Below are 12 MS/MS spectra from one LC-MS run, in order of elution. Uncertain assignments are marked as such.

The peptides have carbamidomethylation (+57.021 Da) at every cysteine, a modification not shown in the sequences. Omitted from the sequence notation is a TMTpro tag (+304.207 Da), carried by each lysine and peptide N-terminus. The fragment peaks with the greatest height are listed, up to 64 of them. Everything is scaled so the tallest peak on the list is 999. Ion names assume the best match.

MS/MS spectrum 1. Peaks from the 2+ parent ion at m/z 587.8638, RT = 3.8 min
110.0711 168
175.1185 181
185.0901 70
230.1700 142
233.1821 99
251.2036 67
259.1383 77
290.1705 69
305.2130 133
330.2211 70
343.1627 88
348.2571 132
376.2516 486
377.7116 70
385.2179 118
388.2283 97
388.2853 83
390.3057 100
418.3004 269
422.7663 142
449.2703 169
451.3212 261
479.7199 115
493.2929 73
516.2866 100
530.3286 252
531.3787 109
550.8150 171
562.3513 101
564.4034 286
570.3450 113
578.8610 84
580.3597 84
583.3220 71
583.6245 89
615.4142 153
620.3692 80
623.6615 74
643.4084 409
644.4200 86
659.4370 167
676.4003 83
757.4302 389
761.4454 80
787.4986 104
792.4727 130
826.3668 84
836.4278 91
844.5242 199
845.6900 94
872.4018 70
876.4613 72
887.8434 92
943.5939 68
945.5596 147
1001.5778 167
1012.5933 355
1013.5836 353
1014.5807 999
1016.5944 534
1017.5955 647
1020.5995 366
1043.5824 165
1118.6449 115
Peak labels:
175.1185	y1
388.2283	y4
516.2866	y5
757.4302	y8
418.3004	b1
531.3787	b2
659.4370	b4
787.4986	b5
844.5242	b6
943.5939	b7
390.3057	a1
578.8610	p-18(2+)
305.2130	cleaved tag
Proposed sequence: LIGAQGVGR (0.99)
Chemical formula: C45[13C]7H92N14[15N]2O14; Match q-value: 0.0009

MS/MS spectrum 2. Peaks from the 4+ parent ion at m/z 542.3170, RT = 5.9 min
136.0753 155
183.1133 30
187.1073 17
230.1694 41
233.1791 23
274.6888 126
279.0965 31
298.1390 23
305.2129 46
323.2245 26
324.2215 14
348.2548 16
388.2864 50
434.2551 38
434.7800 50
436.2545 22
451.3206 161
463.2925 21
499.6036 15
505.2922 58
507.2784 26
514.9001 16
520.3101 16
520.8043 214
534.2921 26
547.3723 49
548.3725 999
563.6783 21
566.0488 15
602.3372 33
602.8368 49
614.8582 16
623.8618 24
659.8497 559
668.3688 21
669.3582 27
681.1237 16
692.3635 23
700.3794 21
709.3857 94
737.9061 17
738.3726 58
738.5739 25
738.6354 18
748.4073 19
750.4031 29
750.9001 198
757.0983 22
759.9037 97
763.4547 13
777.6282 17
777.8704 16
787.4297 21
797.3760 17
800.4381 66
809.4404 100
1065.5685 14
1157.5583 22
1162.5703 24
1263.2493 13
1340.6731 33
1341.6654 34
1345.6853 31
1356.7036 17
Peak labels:
451.3206	y1
548.3725	y2
274.6888	y2(2+)
324.2215	y3(2+)
436.2545	b1
434.7800	b2(2+)
463.2925	b3(2+)
520.8043	b4(2+)
602.3372	b5(2+)
659.8497	b6(2+)
709.3857	b7(2+)
759.9037	b8(2+)
809.4404	b9(2+)
700.3794	b7-18(2+)
750.9001	b8-18(2+)
800.4381	b9-18(2+)
279.0965	internal DY
136.0753	imm. Y
305.2129	cleaved tag
602.8368	b5(2+) isotope
Proposed sequence: MKGDYDVTVPK picked at isotope +1 (0.99)
Chemical formula: C79[13C]21H164N16[15N]6O27S; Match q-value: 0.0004

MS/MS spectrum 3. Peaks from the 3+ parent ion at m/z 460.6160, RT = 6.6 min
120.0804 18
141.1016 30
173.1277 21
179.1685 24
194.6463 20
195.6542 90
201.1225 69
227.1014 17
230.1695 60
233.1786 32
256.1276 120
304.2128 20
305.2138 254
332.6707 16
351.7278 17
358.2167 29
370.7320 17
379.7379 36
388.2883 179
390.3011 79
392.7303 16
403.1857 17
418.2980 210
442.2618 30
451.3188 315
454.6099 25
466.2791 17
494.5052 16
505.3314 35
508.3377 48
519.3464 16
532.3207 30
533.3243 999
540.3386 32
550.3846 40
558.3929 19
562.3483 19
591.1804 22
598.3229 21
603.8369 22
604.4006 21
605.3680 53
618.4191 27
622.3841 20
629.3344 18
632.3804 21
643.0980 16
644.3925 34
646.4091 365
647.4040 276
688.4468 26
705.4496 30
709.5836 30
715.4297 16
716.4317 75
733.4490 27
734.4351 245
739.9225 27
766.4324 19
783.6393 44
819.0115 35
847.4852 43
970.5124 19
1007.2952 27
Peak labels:
451.3188	y1
550.3846	y2
647.4040	y3
734.4351	y4
418.2980	b1
533.3243	b2
646.4091	b3
716.4317	y4-18
715.4297	b4-18
390.3011	a1
505.3314	a2
618.4191	a3
454.6099	p-18(3+)
173.1277	internal IS-28
201.1225	internal IS
305.2138	cleaved tag
Proposed sequence: LDISN[Ammonia-loss]VK (0.45); else IDISN[Ammonia-loss]VK (0.25)

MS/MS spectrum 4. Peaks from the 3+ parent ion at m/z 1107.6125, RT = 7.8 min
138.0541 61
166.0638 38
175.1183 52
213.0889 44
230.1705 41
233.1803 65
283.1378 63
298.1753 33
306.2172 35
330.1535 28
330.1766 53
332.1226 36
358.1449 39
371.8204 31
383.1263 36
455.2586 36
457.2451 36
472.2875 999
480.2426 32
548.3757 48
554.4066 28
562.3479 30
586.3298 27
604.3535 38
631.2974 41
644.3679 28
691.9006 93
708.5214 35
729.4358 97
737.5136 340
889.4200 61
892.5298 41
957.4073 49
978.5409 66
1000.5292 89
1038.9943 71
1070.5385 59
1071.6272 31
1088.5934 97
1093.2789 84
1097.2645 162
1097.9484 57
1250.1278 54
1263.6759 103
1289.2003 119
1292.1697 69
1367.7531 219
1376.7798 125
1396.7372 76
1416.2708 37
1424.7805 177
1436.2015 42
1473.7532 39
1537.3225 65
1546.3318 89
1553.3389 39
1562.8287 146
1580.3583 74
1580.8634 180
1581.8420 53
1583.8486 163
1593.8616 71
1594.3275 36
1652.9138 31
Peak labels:
175.1183	y1
472.2875	y4
1396.7372	y13
1581.8420	y15
1292.1697	y24(2+)
737.5136	b1
691.9006	b6(2+)
1424.7805	b21(2+)
455.2586	y4-17
1416.2708	b21-17(2+)
298.1753	internal PSL
Proposed sequence: KPQYEQLTAAGQGILSRPGEDPSLR picked at isotope +1 (0.90)
Chemical formula: C133[13C]14H241N37[15N]4O45; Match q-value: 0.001

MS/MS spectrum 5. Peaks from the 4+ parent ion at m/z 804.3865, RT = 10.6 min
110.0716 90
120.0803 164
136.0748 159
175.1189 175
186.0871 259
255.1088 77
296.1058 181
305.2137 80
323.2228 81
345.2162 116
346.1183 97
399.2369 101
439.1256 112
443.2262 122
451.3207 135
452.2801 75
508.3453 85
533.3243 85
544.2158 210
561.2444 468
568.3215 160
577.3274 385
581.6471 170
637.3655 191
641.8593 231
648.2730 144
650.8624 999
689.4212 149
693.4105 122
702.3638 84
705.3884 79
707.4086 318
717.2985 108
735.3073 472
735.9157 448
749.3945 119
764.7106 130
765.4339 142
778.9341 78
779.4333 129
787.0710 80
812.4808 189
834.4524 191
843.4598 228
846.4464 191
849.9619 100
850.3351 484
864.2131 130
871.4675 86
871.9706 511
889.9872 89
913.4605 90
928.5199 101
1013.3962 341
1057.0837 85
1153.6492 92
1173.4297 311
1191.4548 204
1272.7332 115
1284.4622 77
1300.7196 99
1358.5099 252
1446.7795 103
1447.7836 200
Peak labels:
175.1189	y1
561.2444	y4
648.2730	y5
735.3073	y6
850.3351	y7
1013.3962	y8
1173.4297	y9
1358.5099	y11
689.4212	b3
345.2162	b3(2+)
452.2801	b5(2+)
1153.6492	b7
577.3274	b7(2+)
1300.7196	b8
650.8624	b8(2+)
707.4086	b9(2+)
735.9157	b10(2+)
779.4333	b11(2+)
843.4598	b12(2+)
871.9706	b13(2+)
928.5199	b14(2+)
544.2158	y4-17
717.2985	y6-18
1284.4622	y10-17
568.3215	b7-18(2+)
641.8593	b8-18(2+)
834.4524	b12-18(2+)
186.0871	internal QG
346.1183	internal GQC
439.1256	internal CYD
120.0803	imm. F
136.0748	imm. Y
305.2137	cleaved tag
Proposed sequence: RLDLTYSFLGSQGIGQCYDSSPCER picked at isotope +1 (0.99)
Chemical formula: C131[13C]7H214N36[15N]2O46S2; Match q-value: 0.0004

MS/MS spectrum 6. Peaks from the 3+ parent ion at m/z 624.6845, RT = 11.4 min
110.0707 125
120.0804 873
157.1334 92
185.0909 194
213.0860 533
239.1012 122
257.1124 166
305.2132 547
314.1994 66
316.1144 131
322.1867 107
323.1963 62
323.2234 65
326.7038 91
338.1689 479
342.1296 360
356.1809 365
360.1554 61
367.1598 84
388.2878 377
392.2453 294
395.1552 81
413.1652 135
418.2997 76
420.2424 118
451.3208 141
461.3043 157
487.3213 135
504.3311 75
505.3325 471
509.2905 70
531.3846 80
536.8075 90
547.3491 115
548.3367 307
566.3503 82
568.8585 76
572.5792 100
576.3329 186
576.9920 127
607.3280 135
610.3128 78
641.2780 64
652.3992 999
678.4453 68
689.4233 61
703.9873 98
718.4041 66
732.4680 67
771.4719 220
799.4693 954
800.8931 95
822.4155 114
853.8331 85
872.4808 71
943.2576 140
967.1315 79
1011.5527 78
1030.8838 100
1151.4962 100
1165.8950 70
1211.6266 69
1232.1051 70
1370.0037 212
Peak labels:
451.3208	y1
548.3367	y2
732.4680	y4
392.2453	b1
505.3325	b2
652.3992	b3
799.4693	b4
1011.5527	b6
1211.6266	b8
487.3213	b2-18
771.4719	a4
316.1144	internal DEA
342.1296	internal PDE
360.1554	internal FPD
413.1652	internal PDEA
120.0804	imm. F
305.2132	cleaved tag
Proposed sequence: SLFFPDEAIN[Ammonia-loss]K (0.70)

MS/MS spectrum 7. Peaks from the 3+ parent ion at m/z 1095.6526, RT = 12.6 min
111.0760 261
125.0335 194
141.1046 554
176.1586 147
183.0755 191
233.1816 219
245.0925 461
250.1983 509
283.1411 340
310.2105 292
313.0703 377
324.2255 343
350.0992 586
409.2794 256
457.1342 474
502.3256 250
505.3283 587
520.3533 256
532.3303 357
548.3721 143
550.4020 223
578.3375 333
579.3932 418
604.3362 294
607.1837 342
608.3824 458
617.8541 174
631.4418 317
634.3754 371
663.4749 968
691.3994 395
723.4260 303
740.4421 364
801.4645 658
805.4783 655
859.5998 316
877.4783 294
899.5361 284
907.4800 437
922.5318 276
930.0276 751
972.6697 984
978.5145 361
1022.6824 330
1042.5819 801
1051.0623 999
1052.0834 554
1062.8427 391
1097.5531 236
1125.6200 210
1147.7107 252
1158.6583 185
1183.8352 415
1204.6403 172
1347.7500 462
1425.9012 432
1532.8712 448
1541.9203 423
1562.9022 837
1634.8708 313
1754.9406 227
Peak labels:
663.4749	y3
859.5998	y5
972.6697	y6
1425.9012	y10
604.3362	b3
899.5361	b6
1125.6200	b8
930.0276	b12(2+)
1042.5819	b14-18(2+)
283.1411	internal QGP
310.2105	internal LPV
324.2255	internal PIL
409.2794	internal PVLV
Proposed sequence: NQGPVVPESVKN[Deamidated]QDPILPVLVK picked at isotope +1 (0.50)

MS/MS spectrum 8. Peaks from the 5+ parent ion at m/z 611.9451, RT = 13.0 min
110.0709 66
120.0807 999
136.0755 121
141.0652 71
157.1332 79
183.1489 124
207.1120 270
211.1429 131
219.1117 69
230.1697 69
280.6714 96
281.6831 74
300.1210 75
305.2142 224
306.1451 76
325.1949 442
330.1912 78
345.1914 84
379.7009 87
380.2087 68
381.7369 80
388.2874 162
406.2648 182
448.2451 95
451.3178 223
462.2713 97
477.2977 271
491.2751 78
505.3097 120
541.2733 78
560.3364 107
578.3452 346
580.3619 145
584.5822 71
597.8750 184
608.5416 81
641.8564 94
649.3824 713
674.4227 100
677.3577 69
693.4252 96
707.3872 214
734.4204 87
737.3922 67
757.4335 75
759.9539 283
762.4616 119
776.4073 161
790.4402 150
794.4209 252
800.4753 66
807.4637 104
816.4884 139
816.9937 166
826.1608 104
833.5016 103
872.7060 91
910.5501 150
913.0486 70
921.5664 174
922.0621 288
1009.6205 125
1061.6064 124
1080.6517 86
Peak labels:
451.3178	y1
649.3824	y3
325.1949	y3(2+)
762.4616	y4
381.7369	y4(2+)
833.5016	y5
759.9539	y11(2+)
816.4884	y12(2+)
921.5664	y14(2+)
406.2648	b1
477.2977	b2
578.3452	b3
707.3872	b4
794.4209	b5
913.0486	y14-17(2+)
560.3364	b3-18
776.4073	b5-18
608.5416	p-17(5+)
183.1489	internal PI-28
211.1429	internal PI
219.1117	internal FA
306.1451	internal SFA
120.0807	imm. F
136.0755	imm. Y
305.2142	cleaved tag
816.9937	y12(2+) isotope
922.0621	y14(2+) isotope
Proposed sequence: TATESFASDPILYRPVAVALDT[Dehydrated]K (0.55); else TATESFASDPILYRPVAVALD[Dehydrated]TK (0.35)

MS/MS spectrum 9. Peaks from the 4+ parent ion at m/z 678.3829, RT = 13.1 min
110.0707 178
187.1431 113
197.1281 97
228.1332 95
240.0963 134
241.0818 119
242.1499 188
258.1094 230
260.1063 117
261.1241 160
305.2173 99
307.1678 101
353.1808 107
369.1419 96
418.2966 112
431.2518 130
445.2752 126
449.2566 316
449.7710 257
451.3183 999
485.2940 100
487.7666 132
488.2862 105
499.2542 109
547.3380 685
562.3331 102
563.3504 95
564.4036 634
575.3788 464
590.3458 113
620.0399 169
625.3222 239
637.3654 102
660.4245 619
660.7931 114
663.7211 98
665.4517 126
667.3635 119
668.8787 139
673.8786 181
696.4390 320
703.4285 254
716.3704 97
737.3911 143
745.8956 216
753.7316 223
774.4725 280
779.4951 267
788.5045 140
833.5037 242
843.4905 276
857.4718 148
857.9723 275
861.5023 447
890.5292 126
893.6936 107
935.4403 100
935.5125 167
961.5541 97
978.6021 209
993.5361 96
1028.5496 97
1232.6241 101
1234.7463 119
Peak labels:
451.3183	y1
564.4036	y2
665.4517	y3
779.4951	y4
978.6021	y6
418.2966	b1
547.3380	b2
660.4245	b3
774.4725	b4
861.5023	b5
890.5292	y5-17
445.2752	y5-18(2+)
961.5541	y6-17
843.4905	b5-18
1232.6241	b8-17
833.5037	a5
673.8786	p-17(4+)
228.1332	internal LN
240.0963	internal QE-18
242.1499	internal QL
258.1094	internal QE
260.1063	internal MQ
499.2542	internal QEQL
Proposed sequence: LELNSMQEQLIQAQNTLK picked at isotope +1 (0.99)
Chemical formula: C105[13C]14H203N27[15N]4O37S; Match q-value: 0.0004

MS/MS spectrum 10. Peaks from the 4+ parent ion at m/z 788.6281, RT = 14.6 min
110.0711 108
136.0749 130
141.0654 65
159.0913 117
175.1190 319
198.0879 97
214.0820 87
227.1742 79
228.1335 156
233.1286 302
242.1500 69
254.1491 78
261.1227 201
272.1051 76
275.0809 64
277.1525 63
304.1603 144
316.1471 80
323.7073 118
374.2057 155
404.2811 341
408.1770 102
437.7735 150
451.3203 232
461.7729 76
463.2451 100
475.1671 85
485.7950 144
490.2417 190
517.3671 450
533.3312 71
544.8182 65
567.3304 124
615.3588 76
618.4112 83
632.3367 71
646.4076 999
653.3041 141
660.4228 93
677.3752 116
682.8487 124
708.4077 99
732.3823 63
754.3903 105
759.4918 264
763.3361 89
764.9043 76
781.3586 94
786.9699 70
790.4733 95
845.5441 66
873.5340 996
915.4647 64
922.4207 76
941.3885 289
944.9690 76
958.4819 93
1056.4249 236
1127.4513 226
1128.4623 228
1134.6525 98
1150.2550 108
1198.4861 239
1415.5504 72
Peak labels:
175.1190	y1
304.1603	y2
490.2417	y3
653.3041	y4
781.3586	y5
941.3885	y6
1056.4249	y7
1127.4513	y8
1198.4861	y9
1415.5504	y11
404.2811	b1
517.3671	b2
646.4076	b3
759.4918	b4
873.5340	b5
618.4112	a3
845.5441	a5
227.1742	internal LL
228.1335	internal IN
233.1286	internal PY-28
261.1227	internal PY
277.1525	internal YL
374.2057	internal PYL
136.0749	imm. Y
159.0913	imm. W
1128.4623	y8 isotope
Proposed sequence: VIEINPYLLGTMSGCAADCQYWER picked at isotope +1 (0.99)
Chemical formula: C132[13C]7H213N33[15N]2O42S3; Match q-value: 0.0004

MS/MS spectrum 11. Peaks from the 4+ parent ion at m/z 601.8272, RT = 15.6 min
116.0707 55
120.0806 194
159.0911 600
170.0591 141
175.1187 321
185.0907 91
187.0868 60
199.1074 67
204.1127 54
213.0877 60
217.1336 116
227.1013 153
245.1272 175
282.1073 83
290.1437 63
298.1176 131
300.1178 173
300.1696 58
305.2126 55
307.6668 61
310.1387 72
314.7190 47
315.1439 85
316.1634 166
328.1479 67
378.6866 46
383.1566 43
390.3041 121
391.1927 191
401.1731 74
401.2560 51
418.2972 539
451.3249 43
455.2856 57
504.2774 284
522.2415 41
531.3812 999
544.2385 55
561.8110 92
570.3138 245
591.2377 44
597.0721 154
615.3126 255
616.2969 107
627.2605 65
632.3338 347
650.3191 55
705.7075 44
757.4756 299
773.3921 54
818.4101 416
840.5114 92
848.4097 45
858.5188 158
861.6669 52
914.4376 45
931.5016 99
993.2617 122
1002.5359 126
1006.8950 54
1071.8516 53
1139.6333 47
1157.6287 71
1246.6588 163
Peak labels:
175.1187	y1
290.1437	y2
391.1927	y3
504.2774	y4
632.3338	y5
818.4101	y6
931.5016	y7
1002.5359	y8
1246.6588	y10
773.3921	y13(2+)
418.2972	b1
531.3812	b2
757.4756	b4
858.5188	b5
1157.6287	b8
615.3126	y5-17
307.6668	y5-18(2+)
840.5114	b5-18
1139.6333	b8-18
390.3041	a1
597.0721	p-18(4+)
185.0907	internal PS
199.1074	internal TP
213.0877	internal DP
217.1336	internal PF-28
227.1013	internal PE
245.1272	internal PF
282.1073	internal PSD-18
300.1178	internal PSD
300.1696	internal IW
310.1387	internal PET-18
315.1439	internal WQ
316.1634	internal PFA
328.1479	internal PET
544.2385	internal PSDPF
627.2605	internal PETPSD
120.0806	imm. F
159.0911	imm. W
305.2126	cleaved tag
Proposed sequence: LLPETPSDPFAIWQITDR picked at isotope +1 (0.99)
Chemical formula: C105[13C]7H172N24[15N]2O32; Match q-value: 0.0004

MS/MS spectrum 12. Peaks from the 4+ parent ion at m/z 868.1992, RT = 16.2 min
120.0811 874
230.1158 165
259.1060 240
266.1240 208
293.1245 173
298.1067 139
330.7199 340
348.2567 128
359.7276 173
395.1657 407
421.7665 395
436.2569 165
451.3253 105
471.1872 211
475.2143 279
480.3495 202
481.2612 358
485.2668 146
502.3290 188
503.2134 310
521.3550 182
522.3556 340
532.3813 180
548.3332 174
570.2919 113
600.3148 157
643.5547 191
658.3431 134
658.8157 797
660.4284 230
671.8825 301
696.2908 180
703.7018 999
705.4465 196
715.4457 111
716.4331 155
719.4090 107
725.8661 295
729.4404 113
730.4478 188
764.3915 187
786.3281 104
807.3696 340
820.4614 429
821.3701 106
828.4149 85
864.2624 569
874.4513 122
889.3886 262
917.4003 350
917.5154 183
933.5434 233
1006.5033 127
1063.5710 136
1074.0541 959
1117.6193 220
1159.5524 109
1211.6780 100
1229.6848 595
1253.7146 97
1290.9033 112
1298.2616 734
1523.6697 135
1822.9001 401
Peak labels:
451.3253	y1
522.3556	y2
716.4331	y4
1229.6848	y9
671.8825	y10(2+)
660.4284	b3
820.4614	b4
933.5434	b5
1006.5033	b23(3+)
485.2668	y7-18(2+)
1211.6780	y9-18
266.1240	internal GHA
395.1657	internal AEGH
503.2134	internal PEEF
120.0811	imm. F
Proposed sequence: LLECLEFNPEEFYHLLEAAEGHAK picked at isotope +2 (0.75); else LLECLEFDPEEFYHLLEAAEGHAK picked at isotope +1 (0.05)

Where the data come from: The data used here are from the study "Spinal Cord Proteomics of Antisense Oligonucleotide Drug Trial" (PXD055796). Source organism: Homo sapiens. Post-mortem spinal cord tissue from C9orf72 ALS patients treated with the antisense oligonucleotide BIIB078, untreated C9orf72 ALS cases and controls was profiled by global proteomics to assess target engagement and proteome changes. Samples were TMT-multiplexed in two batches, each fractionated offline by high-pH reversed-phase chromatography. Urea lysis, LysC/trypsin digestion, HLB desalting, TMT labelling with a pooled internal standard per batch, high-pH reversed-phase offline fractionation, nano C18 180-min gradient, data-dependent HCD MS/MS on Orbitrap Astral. Peptides were generated by digestion with trypsin. Mass spectrometer: Orbitrap Astral. Fragmentation method: HCD.